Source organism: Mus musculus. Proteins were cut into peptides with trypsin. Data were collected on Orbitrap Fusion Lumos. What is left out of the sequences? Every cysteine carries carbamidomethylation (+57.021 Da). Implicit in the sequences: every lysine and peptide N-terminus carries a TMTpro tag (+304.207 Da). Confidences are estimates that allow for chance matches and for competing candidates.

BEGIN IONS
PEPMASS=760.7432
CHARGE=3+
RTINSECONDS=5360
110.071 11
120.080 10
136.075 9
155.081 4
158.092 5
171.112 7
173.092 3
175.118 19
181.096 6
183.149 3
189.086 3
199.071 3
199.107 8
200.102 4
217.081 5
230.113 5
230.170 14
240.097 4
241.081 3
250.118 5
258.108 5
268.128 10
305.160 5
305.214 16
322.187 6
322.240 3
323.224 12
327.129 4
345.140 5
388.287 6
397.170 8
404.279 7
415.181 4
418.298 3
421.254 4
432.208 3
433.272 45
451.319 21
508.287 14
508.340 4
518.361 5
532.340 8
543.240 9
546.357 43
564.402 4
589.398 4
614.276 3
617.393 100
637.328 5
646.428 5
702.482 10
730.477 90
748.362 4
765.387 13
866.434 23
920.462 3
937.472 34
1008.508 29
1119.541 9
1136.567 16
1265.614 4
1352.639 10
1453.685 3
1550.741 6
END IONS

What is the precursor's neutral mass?
The neutral mass is 2279.208 Da, from (m/z − 1.00728) × 3.

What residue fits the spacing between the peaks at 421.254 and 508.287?
The observed gap, 87.033, agrees with the residue mass of serine (S), 87.032.

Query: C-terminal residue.
Arginine [R].

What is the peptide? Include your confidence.
QLALPTSEQAATQESVFR
Confidence: 99%

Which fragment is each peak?
imm(F) at 120.080, AT-H2O internal at 155.081, y1-NH3 at 158.092, PT-CO internal at 171.112, AT internal at 173.092, y1 at 175.118, PT-H2O internal at 181.096, TS internal at 189.086, SE-H2O internal at 199.071, PT internal at 199.107, QA internal at 200.102, SE internal at 217.081, TQ internal at 230.113, EQ-H2O internal at 240.097, EQ internal at 258.108, y2-NH3 at 305.160, intact tag at 305.214, y2 at 322.187, SEQ-H2O internal at 327.129, SEQ internal at 345.140, PTSE internal at 415.181, y3 at 421.254, b1 at 433.272, y4 at 508.287, a2 at 518.361, PTSEQ internal at 543.240, b2 at 546.357, a3 at 589.398, PTSEQA internal at 614.276, b3 at 617.393, y5 at 637.328, a4 at 702.482, b4 at 730.477, y6-NH3 at 748.362, y6 at 765.387, y7 at 866.434, y8 at 937.472, y9 at 1008.508, y10-NH3 at 1119.541, y10 at 1136.567, y11 at 1265.614, y12 at 1352.639, y13 at 1453.685, y14 at 1550.741

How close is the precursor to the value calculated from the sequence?
Calculated m/z: 760.7433; error: -0.2 ppm.

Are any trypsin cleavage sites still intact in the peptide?
No, none.

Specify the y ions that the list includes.
y1, y2, y3, y4, y5, y6, y7, y8, y9, y10, y11, y12, y13 and y14.

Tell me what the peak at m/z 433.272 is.
The signal at m/z 433.272 is annotated b1: the first residue (Q), charge 1+.